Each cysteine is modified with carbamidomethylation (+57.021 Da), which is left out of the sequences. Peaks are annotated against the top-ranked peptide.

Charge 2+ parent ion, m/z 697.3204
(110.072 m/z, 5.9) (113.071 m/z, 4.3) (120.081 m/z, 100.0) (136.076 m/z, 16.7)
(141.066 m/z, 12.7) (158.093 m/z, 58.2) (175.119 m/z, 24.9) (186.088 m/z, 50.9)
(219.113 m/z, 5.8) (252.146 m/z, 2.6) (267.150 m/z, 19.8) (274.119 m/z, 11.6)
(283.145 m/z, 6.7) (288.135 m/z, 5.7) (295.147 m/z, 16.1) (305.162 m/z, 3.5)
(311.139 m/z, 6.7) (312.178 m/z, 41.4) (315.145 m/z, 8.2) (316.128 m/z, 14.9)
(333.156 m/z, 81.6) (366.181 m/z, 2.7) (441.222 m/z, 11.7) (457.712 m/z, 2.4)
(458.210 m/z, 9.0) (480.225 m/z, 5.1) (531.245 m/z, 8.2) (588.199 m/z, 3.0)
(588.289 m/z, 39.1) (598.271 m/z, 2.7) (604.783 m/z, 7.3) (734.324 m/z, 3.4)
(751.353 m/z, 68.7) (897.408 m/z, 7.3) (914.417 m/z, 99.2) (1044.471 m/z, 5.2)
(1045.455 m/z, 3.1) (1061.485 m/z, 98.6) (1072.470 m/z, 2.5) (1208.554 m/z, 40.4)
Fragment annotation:
y1 +R: 175.119
y2 +H: 312.178
y3 +E: 441.222
y4 +F: 588.289
y5 +Y: 751.353
y6 +Y: 914.417
y6^2: 457.712
y7 +F: 1061.485
y7^2: 531.245
y8 +F: 1208.554
y8^2: 604.783
b2 +NA: 186.088
b3 +F: 333.156
b4 +F: 480.225
y5-NH3: 734.324
b3-H2O: 315.145
b3-NH3: 316.128
a2: 158.093
a3: 305.162
internal-AF: 219.113
internal-FF-CO: 267.150
internal-FY-CO: 283.145
internal-FF: 295.147
internal-FY: 311.139
internal-AFF: 366.181
internal-FFY: 458.210
imm H: 110.072
imm F: 120.081
imm Y: 136.076
Peptide: NAFFYYFEHR
Match probability: 0.99
Other contenders: -
Mods: none
Formula: C69H84N16O16
Calculated mass: 1392.6251 Da
Precursor mass error: +0.8 ppm
Bond coverage: 8 of 9
Protein match: Cholinesterase (BCHE, P06276)
Location: 443-452
Observed mass: 1392.626 Da
Residues the ladder does not order: N1-A2

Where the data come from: The sample was taken from Homo sapiens. Fragmentation | HCD.